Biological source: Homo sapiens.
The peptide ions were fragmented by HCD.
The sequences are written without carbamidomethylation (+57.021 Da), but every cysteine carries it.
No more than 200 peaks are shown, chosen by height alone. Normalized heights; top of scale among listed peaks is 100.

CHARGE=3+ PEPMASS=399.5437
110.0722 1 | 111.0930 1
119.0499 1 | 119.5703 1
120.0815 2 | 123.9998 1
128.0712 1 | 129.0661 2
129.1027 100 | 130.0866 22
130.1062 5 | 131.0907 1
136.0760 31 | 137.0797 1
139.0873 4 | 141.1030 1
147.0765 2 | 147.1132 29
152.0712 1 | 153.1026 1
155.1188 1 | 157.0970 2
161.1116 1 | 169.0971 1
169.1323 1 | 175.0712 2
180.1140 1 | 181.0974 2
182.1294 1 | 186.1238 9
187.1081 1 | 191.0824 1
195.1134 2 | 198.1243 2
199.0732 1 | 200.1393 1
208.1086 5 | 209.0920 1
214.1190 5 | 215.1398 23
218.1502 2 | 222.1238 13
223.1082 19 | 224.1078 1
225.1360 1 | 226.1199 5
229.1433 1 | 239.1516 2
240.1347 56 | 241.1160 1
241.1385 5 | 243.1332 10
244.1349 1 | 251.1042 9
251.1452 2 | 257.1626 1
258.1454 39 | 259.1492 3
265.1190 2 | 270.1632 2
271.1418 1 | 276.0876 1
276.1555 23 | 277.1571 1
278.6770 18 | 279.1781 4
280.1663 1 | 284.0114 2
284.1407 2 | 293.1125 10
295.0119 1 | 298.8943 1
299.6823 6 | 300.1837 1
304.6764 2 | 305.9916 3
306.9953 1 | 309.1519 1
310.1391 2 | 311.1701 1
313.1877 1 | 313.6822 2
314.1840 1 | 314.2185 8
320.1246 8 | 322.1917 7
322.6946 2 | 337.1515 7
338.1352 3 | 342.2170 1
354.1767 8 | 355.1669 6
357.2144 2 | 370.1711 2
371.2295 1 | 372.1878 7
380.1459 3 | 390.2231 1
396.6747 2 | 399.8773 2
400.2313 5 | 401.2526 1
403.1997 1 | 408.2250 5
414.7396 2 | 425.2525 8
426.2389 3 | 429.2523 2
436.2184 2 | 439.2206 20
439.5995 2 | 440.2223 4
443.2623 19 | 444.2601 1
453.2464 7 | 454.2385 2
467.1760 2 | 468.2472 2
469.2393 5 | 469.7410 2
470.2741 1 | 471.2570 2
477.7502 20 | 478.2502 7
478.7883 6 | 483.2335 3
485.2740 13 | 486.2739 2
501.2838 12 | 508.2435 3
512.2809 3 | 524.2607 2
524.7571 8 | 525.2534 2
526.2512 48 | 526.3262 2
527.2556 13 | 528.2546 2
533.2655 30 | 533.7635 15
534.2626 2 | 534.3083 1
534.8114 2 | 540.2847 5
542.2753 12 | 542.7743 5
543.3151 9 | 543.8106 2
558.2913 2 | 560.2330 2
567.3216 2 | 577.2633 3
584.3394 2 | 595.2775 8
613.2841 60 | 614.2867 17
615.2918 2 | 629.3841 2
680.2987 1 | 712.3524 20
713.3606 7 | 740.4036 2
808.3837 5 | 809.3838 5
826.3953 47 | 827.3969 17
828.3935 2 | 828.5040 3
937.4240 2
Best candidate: [Carbamyl]-KAKNVSSYEK
Certainty: 0.90
Not ruled out: nothing close
Modifications: carbamylation on the N-terminus
Formula: C51H85N15O18
Calculated mass: 1195.6197 Da
Precursor error: -8.7 ppm
Protein's organism: Homo sapiens
Observed mass: 1195.609 Da
Order not fixed by the main ion series: K1-A2
Interpreted peaks:
129.1027 → y1-H2O
130.0866 → y1-NH3
130.1062 → y1-H2O M+1
131.0907 → y1-NH3 M+1
136.0760 → immonium Y
137.0797 → immonium Y M+1
147.0765 → internal SS-CO
147.1132 → y1
169.0971 → internal VS-H2O
175.0712 → internal SS
186.1238 → b3(2+)
187.1081 → internal VS
200.1393 → internal AK
214.1190 → internal NV
223.1082 → internal SY-CO
225.1360 → b2-H2O
226.1199 → b2-NH3
251.1042 → internal SY
258.1454 → y2-H2O
259.1492 → y2-H2O M+1
265.1190 → internal YE-CO
276.1555 → y2
277.1571 → y2 M+1
293.1125 → internal YE
314.1840 → internal AKN
320.1246 → internal SSY-H2O
338.1352 → internal SSY
342.2170 → internal KNV
380.1459 → internal SYE
439.2206 → y3
440.2223 → y3 M+1
467.1760 → internal SSYE
469.2393 → y8-NH3(2+)
469.7410 → y8-NH3(2+) M+1
477.7502 → y8(2+)
478.2502 → y8(2+) M+1
508.2435 → y4-H2O
526.2512 → y4
527.2556 → y4 M+1
528.2546 → y4 M+2
567.3216 → b5-NH3
595.2775 → y5-H2O
613.2841 → y5
614.2867 → y5 M+1
615.2918 → y5 M+2
712.3524 → y6
713.3606 → y6 M+1
740.4036 → b7-H2O
808.3837 → y7-H2O
809.3838 → y7-H2O M+1
826.3953 → y7
827.3969 → y7 M+1
828.3935 → y7 M+2